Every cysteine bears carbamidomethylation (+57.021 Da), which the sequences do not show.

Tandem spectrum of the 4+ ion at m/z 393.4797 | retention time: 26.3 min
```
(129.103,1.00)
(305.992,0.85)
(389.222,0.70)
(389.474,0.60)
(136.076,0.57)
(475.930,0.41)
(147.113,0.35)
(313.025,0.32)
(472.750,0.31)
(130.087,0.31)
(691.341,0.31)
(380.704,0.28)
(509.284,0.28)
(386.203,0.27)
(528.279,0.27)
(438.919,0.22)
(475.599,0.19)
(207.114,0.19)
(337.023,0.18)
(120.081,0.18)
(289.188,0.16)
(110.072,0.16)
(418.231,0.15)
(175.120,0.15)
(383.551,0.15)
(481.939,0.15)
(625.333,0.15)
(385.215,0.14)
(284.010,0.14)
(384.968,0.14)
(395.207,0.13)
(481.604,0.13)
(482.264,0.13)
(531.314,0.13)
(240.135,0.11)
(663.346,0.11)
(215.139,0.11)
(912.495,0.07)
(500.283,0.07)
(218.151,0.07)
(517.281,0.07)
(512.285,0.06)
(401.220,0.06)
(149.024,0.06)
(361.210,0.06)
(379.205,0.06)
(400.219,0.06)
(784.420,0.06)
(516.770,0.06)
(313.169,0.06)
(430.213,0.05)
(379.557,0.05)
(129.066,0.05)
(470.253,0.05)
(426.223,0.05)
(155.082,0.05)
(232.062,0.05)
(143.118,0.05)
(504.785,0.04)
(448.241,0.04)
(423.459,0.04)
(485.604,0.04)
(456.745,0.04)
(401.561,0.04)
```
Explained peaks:
| m/z | ion |
|---|---|
| 147.113 | y1+ |
| 218.151 | y2+ |
| 289.188 | y3+ |
| 418.231 | y4+ |
| 531.314 | y5+ |
| 401.220 | y11+++ |
| 438.919 | y12+++ |
| 481.604 | y13+++ |
| 784.420 | b6+ |
| 912.495 | b8+ |
| 456.745 | b8++ |
| 475.599 | b13+++ |
| 129.103 | y1-H2O+ |
| 130.087 | y1-NH3+ |
| 400.219 | y4-H2O+ |
| 240.135 | b2-NH3+ |
| 482.264 | b4-NH3+ |
| 448.241 | b8-NH3++ |
| 512.285 | b9-NH3++ |
| 389.222 | p-NH3++++ |
| 386.203 | int EAGK |
| 528.279 | int LERE |
| 389.474 | p-NH3++++ iso1 |
| 481.939 | y13+++ iso1 |
Putative peptide: KQLEREAGKLEAAK - firm, 99%
Modifications: none
Elemental formula: C67H119N21O22
Precursor error: +3.7 ppm
Source protein: Probable tubulin polyglutamylase TTLL9 (TTLL9, Q3SXZ7)
Position in protein: 122-135
Organism: Homo sapiens
Order not shown by the fragments: E4-E6, A7-G8

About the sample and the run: Taxonomy: Homo sapiens. Cleaved with trypsin. Fragmentation was done with HCD.